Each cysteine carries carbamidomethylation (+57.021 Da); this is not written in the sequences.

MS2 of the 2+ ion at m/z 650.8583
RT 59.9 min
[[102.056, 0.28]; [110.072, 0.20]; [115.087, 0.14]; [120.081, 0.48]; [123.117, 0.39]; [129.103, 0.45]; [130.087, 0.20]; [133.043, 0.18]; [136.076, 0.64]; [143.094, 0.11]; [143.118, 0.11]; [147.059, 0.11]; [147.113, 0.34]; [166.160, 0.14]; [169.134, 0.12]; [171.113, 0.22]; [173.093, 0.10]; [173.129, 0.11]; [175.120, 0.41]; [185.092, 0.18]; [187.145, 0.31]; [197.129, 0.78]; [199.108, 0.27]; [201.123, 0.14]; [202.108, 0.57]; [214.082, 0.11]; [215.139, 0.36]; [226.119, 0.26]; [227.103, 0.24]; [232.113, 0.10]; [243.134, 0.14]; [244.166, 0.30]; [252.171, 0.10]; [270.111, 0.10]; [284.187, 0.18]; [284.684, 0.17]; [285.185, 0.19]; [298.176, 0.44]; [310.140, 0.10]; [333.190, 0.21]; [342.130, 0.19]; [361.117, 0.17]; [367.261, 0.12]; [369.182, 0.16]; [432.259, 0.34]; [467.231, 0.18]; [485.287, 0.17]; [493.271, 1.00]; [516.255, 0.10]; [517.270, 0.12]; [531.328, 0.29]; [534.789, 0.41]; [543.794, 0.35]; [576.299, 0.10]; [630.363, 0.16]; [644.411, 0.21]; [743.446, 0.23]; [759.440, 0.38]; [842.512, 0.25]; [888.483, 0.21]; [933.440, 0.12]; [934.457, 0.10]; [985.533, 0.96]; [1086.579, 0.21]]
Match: LTTPEDLVVASR
Confidence: firm, 99%
Other candidates: nothing close
PTMs: none | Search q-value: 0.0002 | From protein: 2-C-methyl-D-erythritol 4-phosphate cytidylyltransferase, chloroplastic (CMS, D7G3Q7) | Protein positions: 264-275 | Protein's organism: Ectocarpus siliculosus | Observed mass: 1299.702 Da
Peak assignments:
493.271  y9++
985.533  y9
197.129  b2-H2O
298.176  b3-H2O
175.120  y1
534.789  y10-H2O++
759.440  y7
215.139  b2
543.794  y10++
432.259  y4
187.145  a2
531.328  y5
102.056  imm(E)
199.108  internal TP
227.103  internal PE
171.113  internal VA
888.483  y8
644.411  y6
1086.579  y10
333.190  y3
342.130  internal PED
143.118  internal VA-CO

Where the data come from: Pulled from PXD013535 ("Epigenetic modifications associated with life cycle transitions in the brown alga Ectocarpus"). The sample material stems from Ectocarpus siliculosus. Conditions of this sample: strain: Ec32; material: histones from isolated nuclei; extract: acid-extracted histones, SDS-PAGE gel band, protease digest. Proteins were digested with trypsin. MS2 spectra: HCD, acquired on Q Exactive HF-X.